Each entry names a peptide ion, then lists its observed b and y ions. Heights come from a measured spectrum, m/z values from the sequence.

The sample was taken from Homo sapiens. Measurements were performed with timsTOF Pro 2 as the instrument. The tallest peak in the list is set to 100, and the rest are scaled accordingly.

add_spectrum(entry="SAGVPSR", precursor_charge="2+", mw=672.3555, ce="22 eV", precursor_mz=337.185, mz=[216.0979, 359.2037, 458.2722, 515.2936, 586.3307], int=[27, 100, 22, 21, 34], ann=["b3", "y3", "y4", "y5", "y6"])

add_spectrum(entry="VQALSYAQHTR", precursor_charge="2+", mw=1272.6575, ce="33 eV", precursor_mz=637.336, mz=[299.1714, 412.2554, 541.2841, 612.3212, 775.3846, 862.4166, 975.5007, 1046.5377, 1099.5531], int=[69, 59, 96, 61, 43, 10, 38, 100, 27], ann=["b3", "b4", "y4", "y5", "y6", "y7", "y8", "y9", "b10"])

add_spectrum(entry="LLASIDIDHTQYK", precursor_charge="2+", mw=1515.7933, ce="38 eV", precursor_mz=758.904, mz=[227.1754, 298.2125, 310.1761, 385.2445, 438.2347, 498.3286, 539.2824, 613.3555, 676.3413, 726.4396, 791.3682, 841.4666, 904.4523, 978.5255, 1019.4792, 1079.5731, 1132.5634, 1207.6317, 1219.5953, 1290.6324, 1370.6951, 1403.7166], int=[23, 33, 30, 37, 29, 25, 59, 40, 33, 24, 49, 14, 78, 9, 100, 11, 24, 25, 39, 71, 12, 19], ann=["b2", "b3", "y2", "b4", "y3", "b5", "y4", "b6", "y5", "b7", "y6", "b8", "y7", "b9", "y8", "b10", "y9", "b11", "y10", "y11", "b12", "y12"])

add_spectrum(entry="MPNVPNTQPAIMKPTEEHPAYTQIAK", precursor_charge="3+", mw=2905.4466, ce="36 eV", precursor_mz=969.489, mz=[343.1435, 442.2119, 560.3402, 742.8726, 794.4407, 872.4404, 891.4935, 1050.5037, 1233.1283, 1387.6852, 1388.2103, 1612.8330], int=[62, 78, 60, 100, 38, 55, 52, 29, 64, 40, 77, 10], ann=["b3", "b4", "y5", "y13^2", "y7", "y15^2", "y8", "b10", "y22^2", "y12", "y25^2", "y14"])

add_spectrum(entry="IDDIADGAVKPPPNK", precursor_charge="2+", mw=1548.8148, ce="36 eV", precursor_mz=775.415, mz=[344.1452, 358.2085, 455.2613, 552.3140, 680.4090, 771.3519, 779.4774, 870.4203, 907.5359, 998.5153, 1022.5629, 1093.6000], int=[51, 36, 64, 54, 57, 61, 100, 35, 9, 35, 43, 51], ann=["b3", "y3", "y4", "y5", "y6", "b8", "y7", "b9", "y9", "b10", "y10", "y11"])

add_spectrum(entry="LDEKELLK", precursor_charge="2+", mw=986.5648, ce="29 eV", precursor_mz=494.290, mz=[229.1183, 260.1969, 373.2809, 486.2558, 502.3235, 615.2985, 630.4185, 728.3825, 759.4611, 841.4666, 874.4880], int=[49, 27, 49, 11, 45, 93, 47, 86, 83, 63, 100], ann=["b2", "y2", "y3", "b4", "y4", "b5", "y5", "b6", "y6", "b7", "y7"])

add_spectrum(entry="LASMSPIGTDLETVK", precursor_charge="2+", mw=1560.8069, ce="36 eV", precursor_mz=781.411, mz=[272.1605, 347.2289, 403.2010, 476.2715, 490.2330, 587.2858, 700.3698, 704.3825, 757.3913, 805.4302, 862.4517, 973.4659, 975.5357, 1072.5885, 1086.5499, 1159.6205, 1290.6610, 1377.6930, 1448.7301], int=[37, 22, 24, 42, 88, 20, 17, 45, 17, 27, 30, 16, 17, 100, 17, 8, 17, 19, 4], ann=["b3", "y3", "b4", "y4", "b5", "b6", "b7", "y6", "b8", "y7", "y8", "b10", "y9", "y10", "b11", "y11", "y12", "y13", "y14"])

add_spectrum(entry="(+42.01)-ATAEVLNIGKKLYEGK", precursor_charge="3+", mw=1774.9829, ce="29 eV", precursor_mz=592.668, mz=[204.1343, 286.1397, 333.1768, 369.2133, 415.1823, 433.2607, 496.2402, 514.2507, 518.3135, 575.3350, 609.3243, 631.8770, 681.4112, 722.4139, 737.4192, 745.9325, 781.4510, 831.9749, 865.5142, 922.5356, 1035.6198, 1149.6626, 1262.7467], int=[27, 30, 15, 30, 22, 48, 5, 29, 26, 61, 33, 62, 100, 22, 36, 89, 73, 86, 5, 28, 12, 36, 45], ann=["y2", "b3", "y3", "y6^2", "b4", "y7^2", "y4", "b5", "y9^2", "y10^2", "y5", "y11^2", "y12^2", "b13^2", "y6", "y13^2", "y14^2", "y15^2", "y7", "y8", "y9", "y10", "y11"])

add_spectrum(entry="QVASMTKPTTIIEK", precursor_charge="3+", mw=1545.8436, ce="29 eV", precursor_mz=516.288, mz=[276.1554, 389.2395, 401.2395, 465.2870, 502.3235, 515.8108, 517.2439, 523.2710, 581.3311, 603.3712, 624.8470, 660.3656, 704.4189, 709.8998, 746.3865, 801.4716, 929.5666, 1030.6143, 1161.6548], int=[39, 22, 65, 39, 27, 31, 47, 33, 30, 14, 39, 46, 31, 25, 33, 100, 12, 19, 11], ann=["y2", "y3", "y7^2", "y8^2", "y4", "y9^2", "b5", "b10^2", "y10^2", "y5", "y11^2", "y12^2", "y6", "y13^2", "b7", "y7", "y8", "y9", "y10"])

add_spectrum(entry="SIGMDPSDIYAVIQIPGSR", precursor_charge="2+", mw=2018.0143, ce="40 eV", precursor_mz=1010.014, mz=[416.2252, 504.2122, 529.3093, 657.3679, 770.4519, 869.5203, 916.4081, 940.5574, 1103.6207, 1249.5769, 1515.8165], int=[67, 100, 48, 73, 35, 12, 14, 14, 55, 54, 13], ann=["y4", "b5", "y5", "y6", "y7", "y8", "b9", "y9", "y10", "b12", "y14"])

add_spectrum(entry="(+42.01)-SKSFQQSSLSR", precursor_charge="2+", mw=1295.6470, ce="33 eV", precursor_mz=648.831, mz=[345.1768, 462.2671, 492.2453, 549.2991, 620.3038, 677.3577, 748.3624, 805.4163, 835.3945, 922.4265, 952.4847, 1039.5167, 1122.5426], int=[14, 64, 28, 49, 23, 58, 26, 100, 21, 11, 48, 82, 22], ann=["b3", "y4", "b4", "y5", "b5", "y6", "b6", "y7", "b7", "b8", "y8", "y9", "b10"])

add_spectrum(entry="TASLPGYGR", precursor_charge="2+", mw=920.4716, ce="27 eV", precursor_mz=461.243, mz=[260.1241, 373.2082, 395.2037, 452.2252, 470.2609, 527.2824, 549.2780, 662.3621, 749.3940, 820.4312], int=[20, 6, 3, 12, 8, 5, 100, 7, 30, 11], ann=["b3", "b4", "y3", "y4", "b5", "b6", "y5", "y6", "y7", "y8"])

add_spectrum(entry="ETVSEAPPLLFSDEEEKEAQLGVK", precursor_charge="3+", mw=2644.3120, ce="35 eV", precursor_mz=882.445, mz=[303.2027, 417.1980, 546.2406, 617.2777, 744.4250, 966.5016, 1015.0280, 1015.9756, 1050.5466, 1115.0679, 1158.5839, 1208.1182, 1374.6747], int=[100, 47, 90, 48, 48, 93, 77, 60, 84, 47, 70, 50, 61], ann=["y3", "b4", "b5", "b6", "y7", "y17^2", "y18^2", "b18^2", "y19^2", "y20^2", "y21^2", "y22^2", "y12"])

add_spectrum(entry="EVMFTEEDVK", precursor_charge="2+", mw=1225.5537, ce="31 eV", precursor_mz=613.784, mz=[229.1183, 246.1812, 360.1588, 361.2082, 490.2508, 507.2272, 608.2748, 619.2933, 720.3410, 737.3174, 866.3600, 867.4094, 981.3870, 998.4500, 1080.4554, 1097.5183], int=[29, 39, 39, 11, 24, 28, 18, 33, 100, 26, 17, 35, 15, 56, 9, 5], ann=["b2", "y2", "b3", "y3", "y4", "b4", "b5", "y5", "y6", "b6", "b7", "y7", "b8", "y8", "b9", "y9"])